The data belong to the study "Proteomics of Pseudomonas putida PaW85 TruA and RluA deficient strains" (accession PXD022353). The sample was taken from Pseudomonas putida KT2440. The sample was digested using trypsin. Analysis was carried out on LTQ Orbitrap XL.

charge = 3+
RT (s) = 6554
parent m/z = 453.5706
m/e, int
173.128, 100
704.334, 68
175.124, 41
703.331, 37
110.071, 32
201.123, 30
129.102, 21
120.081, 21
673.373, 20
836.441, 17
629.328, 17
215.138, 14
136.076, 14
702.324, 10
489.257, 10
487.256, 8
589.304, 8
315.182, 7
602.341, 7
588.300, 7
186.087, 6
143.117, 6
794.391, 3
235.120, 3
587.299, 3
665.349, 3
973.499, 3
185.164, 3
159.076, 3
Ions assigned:
489.257 → y3 +WQR
602.341 → y4 +L
673.373 → y5 +A
836.441 → y6 +Y
973.499 → y7 +H
487.256 → y7²⁺
629.328 → y10²⁺ +GQV
159.076 → b2 +TG
110.071 → immonium H
136.076 → immonium Y
Potential peptides:
#1 TGQVHYALWQR 99%
Modified residues: none
Theoretical neutral mass: 1357.6891 Da
Mass error: +0.6 ppm
Share of listed intensity explained: 25%
Bonds covered: 7 of 10
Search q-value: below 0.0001
From protein: Ribosomal RNA small subunit methyltransferase D (PP_5114, Q88CR6)
Taxon: Pseudomonas putida
Neutral mass: 1357.690 Da